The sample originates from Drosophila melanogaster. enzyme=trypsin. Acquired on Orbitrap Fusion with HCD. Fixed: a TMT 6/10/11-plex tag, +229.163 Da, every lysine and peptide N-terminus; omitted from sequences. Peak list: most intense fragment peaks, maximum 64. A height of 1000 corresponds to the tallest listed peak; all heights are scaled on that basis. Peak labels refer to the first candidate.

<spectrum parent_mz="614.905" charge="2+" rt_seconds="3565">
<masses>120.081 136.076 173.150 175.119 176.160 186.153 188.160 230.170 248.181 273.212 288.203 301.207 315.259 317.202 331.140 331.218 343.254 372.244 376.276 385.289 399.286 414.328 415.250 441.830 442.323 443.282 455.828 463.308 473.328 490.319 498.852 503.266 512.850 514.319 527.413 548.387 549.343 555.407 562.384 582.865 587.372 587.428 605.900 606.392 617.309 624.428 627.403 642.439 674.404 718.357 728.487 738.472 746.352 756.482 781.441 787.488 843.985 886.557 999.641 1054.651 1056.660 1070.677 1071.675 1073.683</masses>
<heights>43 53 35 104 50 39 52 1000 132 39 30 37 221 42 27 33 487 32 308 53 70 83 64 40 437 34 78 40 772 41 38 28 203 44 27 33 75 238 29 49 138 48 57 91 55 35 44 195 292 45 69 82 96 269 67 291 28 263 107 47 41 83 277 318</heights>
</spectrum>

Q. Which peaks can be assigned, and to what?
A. whole tag = 230.170, y2 = 473.328, b1 = 343.254, b2 = 442.323, y1 = 376.276, y4 = 674.404, y5 = 787.488, b5 = 756.482, y6 = 886.557, b3 = 555.407, a1 = 315.259, b4 = 642.439, y3 = 587.372, precursor-NH3++ = 606.392, a2 = 414.328, b5-H2O = 738.472, a5 = 728.487, precursor-H2O++ = 605.900, b4-H2O = 624.428, a3 = 527.413

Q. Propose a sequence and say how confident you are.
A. LVLSNPK (confidence 99%)

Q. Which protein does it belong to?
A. Translation factor waclaw, mitochondrial (waw, Q9VRH6), residues 467 to 473 (not unique: other genes encoding it, 1).

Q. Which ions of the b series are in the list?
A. b1, b2, b3, b4 and b5.